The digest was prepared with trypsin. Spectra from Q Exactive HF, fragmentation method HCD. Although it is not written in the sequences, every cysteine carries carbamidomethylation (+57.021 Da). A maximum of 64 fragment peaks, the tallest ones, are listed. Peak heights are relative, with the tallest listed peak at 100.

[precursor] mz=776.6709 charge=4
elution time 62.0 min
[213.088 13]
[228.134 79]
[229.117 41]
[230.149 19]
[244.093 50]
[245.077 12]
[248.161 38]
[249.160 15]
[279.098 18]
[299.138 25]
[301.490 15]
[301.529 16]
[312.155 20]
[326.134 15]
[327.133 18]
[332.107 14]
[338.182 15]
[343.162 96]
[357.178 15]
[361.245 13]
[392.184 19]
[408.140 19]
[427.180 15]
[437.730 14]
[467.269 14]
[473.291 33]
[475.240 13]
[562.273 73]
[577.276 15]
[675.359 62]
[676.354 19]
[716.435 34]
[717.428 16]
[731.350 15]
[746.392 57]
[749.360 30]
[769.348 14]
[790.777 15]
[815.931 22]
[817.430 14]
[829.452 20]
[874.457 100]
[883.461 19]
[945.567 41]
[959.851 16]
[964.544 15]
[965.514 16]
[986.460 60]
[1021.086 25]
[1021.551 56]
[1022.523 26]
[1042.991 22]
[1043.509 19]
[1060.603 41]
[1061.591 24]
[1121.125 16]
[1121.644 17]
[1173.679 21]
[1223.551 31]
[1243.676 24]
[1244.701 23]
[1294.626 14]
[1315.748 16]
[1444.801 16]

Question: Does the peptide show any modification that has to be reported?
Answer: Nope.

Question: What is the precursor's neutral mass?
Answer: Applying (m/z − 1.00728) × 4 yields 3102.654 Da.

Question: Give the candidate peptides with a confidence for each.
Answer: VQDLYDESILQQKVEAALDTKNQLLTK (99%)

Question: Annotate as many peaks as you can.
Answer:
ion	m/z
y2	248.161
y3	361.245
y6	716.435
y8	945.567
y8^2	473.291
y9	1060.603
y10	1173.679
y11	1244.701
y12	1315.748
y13	1444.801
y17^2	964.544
y18^2	1021.086
y20^2	1121.125
y21^3	790.777
y23^3	883.461
b2	228.134
b3	343.162
b18^2	1022.523
y2-H2O	230.149
b3-NH3	326.134
DES internal	332.107
QDL internal	357.178
DLY internal	392.184
YDE internal	408.140

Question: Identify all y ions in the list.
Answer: y2, y3, y6, y8, y9, y10, y11, y12, y13, y17, y18, y20, y21 and y23.

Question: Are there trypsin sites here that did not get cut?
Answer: 2 skipped, after K13 and K21.